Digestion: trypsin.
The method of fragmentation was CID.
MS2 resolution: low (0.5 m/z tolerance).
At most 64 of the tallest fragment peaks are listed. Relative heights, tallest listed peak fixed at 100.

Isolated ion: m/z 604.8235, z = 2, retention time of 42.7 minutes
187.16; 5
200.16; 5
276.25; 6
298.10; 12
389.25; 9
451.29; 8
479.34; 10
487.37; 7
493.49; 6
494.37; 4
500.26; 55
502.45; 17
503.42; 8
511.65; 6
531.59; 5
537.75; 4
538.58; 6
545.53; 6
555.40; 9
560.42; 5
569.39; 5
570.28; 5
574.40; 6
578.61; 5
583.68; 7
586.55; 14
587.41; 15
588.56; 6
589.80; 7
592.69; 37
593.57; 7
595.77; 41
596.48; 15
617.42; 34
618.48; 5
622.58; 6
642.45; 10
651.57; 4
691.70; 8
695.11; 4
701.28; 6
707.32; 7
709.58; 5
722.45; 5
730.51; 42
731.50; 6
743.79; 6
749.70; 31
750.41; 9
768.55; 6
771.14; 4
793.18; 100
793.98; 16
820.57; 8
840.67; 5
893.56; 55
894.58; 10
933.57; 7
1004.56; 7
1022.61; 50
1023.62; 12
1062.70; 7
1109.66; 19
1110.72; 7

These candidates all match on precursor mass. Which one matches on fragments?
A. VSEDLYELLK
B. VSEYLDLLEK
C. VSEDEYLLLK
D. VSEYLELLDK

Select B (VSEYLDLLEK). The counts of b and y ions that match are 10 for A, 17 for B, 9 for C and 11 for D.

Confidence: 0.99
Fragment annotation: [(187.16, "b2"), (276.25, "y2"), (298.10, "b3-H2O"), (389.25, "y3"), (451.29, "a4"), (479.34, "b4"), (502.45, "y4"), (555.40, "y9^2+"), (574.40, "b5-H2O"), (595.77, "parent-H2O^2+"), (617.42, "y5"), (618.48, "y5 M+1"), (707.32, "b6"), (730.51, "y6"), (731.50, "y6 M+1"), (820.57, "b7"), (893.56, "y7"), (894.58, "y7 M+1"), (933.57, "b8"), (1004.56, "y8-H2O"), (1022.61, "y8"), (1023.62, "y8 M+1"), (1062.70, "b9"), (1109.66, "y9"), (1110.72, "y9 M+1")]